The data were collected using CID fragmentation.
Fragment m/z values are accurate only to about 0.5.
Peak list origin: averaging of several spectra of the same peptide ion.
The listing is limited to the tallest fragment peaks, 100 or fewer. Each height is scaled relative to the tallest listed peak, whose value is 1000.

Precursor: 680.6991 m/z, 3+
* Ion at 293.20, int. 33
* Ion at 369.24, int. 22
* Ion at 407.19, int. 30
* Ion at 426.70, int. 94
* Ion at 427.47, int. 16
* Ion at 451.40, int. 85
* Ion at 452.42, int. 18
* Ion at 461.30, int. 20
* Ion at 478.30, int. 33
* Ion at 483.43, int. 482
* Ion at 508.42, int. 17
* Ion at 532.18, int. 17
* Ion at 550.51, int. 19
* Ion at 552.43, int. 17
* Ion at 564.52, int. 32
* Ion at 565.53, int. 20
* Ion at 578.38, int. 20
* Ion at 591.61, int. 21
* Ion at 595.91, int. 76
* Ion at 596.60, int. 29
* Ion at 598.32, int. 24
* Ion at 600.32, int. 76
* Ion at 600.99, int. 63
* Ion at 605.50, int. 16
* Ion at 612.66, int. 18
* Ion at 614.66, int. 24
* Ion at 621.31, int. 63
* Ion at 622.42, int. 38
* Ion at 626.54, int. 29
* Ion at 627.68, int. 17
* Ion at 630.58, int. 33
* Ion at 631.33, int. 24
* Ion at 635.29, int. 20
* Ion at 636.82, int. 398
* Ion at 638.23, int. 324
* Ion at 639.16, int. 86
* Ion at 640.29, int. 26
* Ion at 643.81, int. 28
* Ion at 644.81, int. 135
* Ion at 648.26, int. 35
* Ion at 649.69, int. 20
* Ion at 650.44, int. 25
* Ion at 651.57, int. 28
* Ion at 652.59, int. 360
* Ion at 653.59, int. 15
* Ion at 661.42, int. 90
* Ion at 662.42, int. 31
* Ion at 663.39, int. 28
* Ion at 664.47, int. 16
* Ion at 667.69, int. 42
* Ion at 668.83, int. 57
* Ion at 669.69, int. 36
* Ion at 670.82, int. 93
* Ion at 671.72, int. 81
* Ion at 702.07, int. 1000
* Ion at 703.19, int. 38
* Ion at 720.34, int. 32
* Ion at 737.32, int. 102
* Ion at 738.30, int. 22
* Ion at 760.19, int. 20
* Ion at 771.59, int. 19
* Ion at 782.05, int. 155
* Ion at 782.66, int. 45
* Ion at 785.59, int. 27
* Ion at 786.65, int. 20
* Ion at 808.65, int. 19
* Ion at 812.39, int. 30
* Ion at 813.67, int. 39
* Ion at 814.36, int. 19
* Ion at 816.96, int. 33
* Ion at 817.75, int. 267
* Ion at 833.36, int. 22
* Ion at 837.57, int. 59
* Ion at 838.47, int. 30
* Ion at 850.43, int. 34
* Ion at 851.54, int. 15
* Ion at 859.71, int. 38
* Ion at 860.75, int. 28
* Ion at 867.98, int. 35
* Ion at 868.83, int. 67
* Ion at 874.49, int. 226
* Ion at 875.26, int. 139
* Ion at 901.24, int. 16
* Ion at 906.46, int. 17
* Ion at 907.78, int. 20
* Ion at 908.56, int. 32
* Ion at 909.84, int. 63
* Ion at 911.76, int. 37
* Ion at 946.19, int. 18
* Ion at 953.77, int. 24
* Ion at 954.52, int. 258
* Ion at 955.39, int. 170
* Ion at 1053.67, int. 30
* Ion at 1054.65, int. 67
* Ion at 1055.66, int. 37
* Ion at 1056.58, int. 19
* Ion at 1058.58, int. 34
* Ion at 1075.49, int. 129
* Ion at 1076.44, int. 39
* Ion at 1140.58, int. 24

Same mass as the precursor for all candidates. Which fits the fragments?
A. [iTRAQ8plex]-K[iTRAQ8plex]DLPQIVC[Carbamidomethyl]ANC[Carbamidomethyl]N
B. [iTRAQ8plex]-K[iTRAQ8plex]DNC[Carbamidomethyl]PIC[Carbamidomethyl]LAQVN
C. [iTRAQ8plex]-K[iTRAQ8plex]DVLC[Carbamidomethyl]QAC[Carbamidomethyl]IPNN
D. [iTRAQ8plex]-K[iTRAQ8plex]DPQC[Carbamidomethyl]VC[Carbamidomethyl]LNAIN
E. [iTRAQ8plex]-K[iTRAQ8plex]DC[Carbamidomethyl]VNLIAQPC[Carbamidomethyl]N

[iTRAQ8plex]-K[iTRAQ8plex]DLPQIVC[Carbamidomethyl]ANC[Carbamidomethyl]N, labeled A. Tally of matched b and y ions: 18 for A, 8 for B, 5 for C, 5 for D and 8 for E.

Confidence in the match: 0.99
Fragment matches:
- 293.20: y2
- 407.19: y3
- 478.30: y4
- 638.23: y5
- 737.32: y6
- 850.43: y7
- 1075.49: y9
- 426.70: b2++
- 483.43: b3++
- 652.59: b6++
- 702.07: b7++
- 782.05: b8++
- 817.75: b9++
- 874.49: b10++
- 954.52: b11++
- 639.16: y5 M+1
- 738.30: y6 M+1
- 851.54: y7 M+1
- 1076.44: y9 M+1